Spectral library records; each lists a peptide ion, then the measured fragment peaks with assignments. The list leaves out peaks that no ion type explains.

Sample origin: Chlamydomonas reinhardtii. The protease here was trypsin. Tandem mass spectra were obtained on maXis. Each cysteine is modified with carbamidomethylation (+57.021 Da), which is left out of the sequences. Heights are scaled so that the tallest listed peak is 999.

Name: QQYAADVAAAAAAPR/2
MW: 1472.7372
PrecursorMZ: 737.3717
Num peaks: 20
136.076 954 imm(Y)
239.109 655 b2-H2O
240.095 765 b2-NH3
257.121 871 b2
272.172 480 y2
402.180 305 b3-H2O
403.163 999 b3-NH3
473.215 353 b4-H2O
474.197 827 b4-NH3
485.285 560 y5
545.238 365 b5-NH3
627.352 261 y7
698.389 966 y8
728.368 243 p-H2O(2+)
728.871 406 p-H2O(2+) iso1
797.454 305 y9
912.484 797 y10
983.518 889 y11
1054.566 293 y12
1217.617 901 y13
Assignment confidence: secure